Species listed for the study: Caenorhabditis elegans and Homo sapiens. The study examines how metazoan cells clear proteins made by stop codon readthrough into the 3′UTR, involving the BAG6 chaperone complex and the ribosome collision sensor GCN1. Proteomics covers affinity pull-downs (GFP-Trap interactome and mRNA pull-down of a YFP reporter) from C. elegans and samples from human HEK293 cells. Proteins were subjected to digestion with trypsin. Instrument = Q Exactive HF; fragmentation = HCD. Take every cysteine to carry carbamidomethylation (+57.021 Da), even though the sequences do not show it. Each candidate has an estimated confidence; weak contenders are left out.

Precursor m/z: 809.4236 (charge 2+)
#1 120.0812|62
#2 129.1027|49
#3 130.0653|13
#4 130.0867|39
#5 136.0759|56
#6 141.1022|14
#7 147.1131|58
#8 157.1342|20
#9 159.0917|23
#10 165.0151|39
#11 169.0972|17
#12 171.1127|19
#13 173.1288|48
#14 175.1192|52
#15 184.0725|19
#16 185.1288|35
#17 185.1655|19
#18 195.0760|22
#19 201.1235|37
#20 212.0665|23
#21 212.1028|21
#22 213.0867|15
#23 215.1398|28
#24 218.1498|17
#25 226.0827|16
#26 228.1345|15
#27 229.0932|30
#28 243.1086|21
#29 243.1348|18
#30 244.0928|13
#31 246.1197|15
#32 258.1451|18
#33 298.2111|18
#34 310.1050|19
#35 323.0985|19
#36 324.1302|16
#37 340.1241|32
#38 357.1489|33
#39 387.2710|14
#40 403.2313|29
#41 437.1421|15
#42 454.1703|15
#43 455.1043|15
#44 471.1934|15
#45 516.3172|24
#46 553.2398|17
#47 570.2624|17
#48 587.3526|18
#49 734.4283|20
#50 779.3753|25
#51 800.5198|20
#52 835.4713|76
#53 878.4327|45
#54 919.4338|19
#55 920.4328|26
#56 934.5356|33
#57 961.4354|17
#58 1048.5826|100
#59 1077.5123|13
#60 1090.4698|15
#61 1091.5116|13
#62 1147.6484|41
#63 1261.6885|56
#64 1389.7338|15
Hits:
  NNQNVNVTFAEIVR, 99%
PTMs: none; Formula: C69H112N22O23; Theoretical neutral mass: 1616.8271 Da; Share of listed intensity explained: 40%; Protein match: small monomeric GTPase (rap-2, O17599); Precursor neutral mass: 1616.833 Da; Order not fixed by the main ion series: I12-V13
Annotation:
y1: 175.1192
y3: 387.2710
y4: 516.3172
y5: 587.3526
y6: 734.4283
y7: 835.4713
y8: 934.5356
y9: 1048.5826
y10: 1147.6484
y11: 1261.6885
y12: 1389.7338
b2: 229.0932
b3: 357.1489
b4: 471.1934
b5: 570.2624
b2-NH3: 212.0665
b3-NH3: 340.1241
b4-NH3: 454.1703
b5-NH3: 553.2398
immonium F: 120.0812